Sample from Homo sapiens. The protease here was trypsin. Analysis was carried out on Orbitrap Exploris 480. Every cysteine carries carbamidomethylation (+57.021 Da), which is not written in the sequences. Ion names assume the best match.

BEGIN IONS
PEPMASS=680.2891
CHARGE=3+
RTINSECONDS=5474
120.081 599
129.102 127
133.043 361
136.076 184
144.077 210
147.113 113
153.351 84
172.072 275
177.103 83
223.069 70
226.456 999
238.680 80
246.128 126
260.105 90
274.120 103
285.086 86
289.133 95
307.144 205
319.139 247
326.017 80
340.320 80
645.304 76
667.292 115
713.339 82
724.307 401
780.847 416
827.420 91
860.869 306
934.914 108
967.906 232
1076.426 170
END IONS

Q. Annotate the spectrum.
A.
- y1, 147.113
- y2, 307.144
- y8, 1076.426
- y10(2+), 667.292
- y11(2+), 724.307
- y12(2+), 780.847
- y13(2+), 860.869
- b2, 172.072
- b3, 319.139
- y1-H2O, 129.102
- y2-H2O, 289.133
- a2, 144.077
- internal CL-CO, 246.128
- internal CL, 274.120
- imm(F), 120.081
- imm(C(cam)), 133.043
- imm(Y), 136.076

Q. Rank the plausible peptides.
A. NGFCLNTRPGYECYCK
Confidence: secure